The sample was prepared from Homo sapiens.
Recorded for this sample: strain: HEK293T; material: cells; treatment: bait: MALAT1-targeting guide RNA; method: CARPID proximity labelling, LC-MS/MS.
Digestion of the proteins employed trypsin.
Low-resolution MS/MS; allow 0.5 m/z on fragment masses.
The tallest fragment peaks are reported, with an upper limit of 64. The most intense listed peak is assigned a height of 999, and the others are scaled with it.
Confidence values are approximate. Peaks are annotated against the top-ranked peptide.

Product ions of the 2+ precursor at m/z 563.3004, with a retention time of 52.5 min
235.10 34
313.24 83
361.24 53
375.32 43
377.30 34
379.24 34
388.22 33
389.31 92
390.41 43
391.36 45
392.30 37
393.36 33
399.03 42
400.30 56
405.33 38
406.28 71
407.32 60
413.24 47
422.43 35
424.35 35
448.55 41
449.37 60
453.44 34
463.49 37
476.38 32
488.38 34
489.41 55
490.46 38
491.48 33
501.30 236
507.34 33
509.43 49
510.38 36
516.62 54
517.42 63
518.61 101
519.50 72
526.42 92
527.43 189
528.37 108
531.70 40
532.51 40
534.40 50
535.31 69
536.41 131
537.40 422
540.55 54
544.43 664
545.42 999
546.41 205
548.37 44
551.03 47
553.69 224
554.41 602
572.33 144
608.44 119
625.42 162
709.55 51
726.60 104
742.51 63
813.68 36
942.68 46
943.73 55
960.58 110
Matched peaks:
ion	m/z
y2	313.24
y3	400.30
b5-17	424.35
y4	501.30
a6	526.42
b6-18	536.41
b6-17	537.40
y5	572.33
b7-17	608.44
b7	625.42
b8-17	709.55
b8	726.60
y7	742.51
b10	960.58
Match: VGNLGLATSFF (confidence 99%)
Modifications: none
Molecular formula: C53H80N12O15
Precursor error: -0.3 ppm
Explained intensity: 26%
Cleavages seen: 6 of 10
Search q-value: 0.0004
Measured neutral mass: 1124.586 Da